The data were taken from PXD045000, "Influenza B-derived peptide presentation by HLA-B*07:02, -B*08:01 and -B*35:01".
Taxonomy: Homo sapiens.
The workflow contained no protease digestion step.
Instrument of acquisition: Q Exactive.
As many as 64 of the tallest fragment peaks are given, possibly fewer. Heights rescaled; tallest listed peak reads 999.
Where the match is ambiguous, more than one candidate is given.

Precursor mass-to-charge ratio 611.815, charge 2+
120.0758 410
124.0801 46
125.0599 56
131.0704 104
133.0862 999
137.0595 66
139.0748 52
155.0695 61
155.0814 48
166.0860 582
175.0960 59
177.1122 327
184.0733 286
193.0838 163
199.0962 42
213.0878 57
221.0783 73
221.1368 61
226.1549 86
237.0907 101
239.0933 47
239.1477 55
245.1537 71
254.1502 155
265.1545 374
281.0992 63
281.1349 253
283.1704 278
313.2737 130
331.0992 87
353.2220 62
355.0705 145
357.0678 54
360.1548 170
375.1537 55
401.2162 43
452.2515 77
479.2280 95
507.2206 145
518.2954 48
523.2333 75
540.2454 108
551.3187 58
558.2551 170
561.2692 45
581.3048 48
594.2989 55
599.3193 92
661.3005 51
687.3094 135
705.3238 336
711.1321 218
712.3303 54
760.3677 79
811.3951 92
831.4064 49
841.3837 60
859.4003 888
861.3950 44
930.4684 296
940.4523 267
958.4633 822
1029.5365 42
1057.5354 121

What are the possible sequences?
FPDFPTPGVVF, 98%

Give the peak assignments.
y1 (166.0860), y2 (265.1545), y5 (518.2954), b3 (360.1548), b4 (507.2206), b6 (705.3238), b8 (859.4003), b9 (958.4633), b10 (1057.5354), b6-H2O (687.3094), b8-H2O (841.3837), b9-H2O (940.4523), a4 (479.2280), a8 (831.4064), a9 (930.4684), a10 (1029.5365), internal PGV (254.1502), internal PTPGV (452.2515), internal PTPGVV (551.3187), internal PDFPT (558.2551)

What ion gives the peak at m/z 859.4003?
Identity of m/z 859.4003: b8 - the first 8 residues (FPDFPTPG), charge 1+.